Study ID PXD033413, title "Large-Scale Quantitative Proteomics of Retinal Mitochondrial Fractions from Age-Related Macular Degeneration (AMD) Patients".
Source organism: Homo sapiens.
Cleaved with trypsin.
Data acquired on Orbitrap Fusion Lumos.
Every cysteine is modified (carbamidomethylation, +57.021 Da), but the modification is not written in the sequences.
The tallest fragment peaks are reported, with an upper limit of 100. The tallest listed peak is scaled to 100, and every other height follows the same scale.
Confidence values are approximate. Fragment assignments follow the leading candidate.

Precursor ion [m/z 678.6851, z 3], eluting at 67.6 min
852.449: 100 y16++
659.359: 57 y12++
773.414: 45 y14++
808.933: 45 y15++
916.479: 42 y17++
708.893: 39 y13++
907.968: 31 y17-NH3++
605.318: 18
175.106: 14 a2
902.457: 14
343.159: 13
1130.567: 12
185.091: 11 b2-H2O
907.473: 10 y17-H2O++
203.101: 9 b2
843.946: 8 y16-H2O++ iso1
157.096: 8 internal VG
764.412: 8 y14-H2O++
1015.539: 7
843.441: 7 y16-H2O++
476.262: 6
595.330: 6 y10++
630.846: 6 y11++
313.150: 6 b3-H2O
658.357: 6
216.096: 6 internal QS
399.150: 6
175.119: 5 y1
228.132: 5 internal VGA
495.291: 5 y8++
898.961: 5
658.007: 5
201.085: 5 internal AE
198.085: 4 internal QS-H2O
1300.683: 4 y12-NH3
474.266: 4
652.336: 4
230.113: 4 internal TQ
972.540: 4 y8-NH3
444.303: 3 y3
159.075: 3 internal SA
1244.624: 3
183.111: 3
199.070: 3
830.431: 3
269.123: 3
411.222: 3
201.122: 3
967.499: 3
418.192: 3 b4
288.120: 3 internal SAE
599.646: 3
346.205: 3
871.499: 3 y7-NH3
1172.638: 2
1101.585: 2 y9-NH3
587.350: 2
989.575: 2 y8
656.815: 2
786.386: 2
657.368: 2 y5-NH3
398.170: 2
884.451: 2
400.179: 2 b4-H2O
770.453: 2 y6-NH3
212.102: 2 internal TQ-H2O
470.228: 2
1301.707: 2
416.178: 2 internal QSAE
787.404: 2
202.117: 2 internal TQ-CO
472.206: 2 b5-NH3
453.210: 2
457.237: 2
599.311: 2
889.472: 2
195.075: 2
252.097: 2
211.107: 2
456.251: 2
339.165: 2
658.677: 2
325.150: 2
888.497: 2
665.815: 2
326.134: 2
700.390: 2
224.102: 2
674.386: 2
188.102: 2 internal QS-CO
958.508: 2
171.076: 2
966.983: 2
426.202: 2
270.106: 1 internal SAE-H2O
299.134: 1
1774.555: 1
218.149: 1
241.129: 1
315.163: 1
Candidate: TTQSAEVGAAETTLTELRR - high
Theoretical neutral mass: 2033.0389 Da
Precursor error: -2.7 ppm
Intensity explained: 73%
Bond coverage: 11 of 18
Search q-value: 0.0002
From protein: Keratin, type I cytoskeletal 18 (KRT18, P05783)
Location: 283-301
Organism: Homo sapiens
Termini: one end was not made by the enzyme
Order not shown by the fragments: A10-E11, T12-E16, L17-R18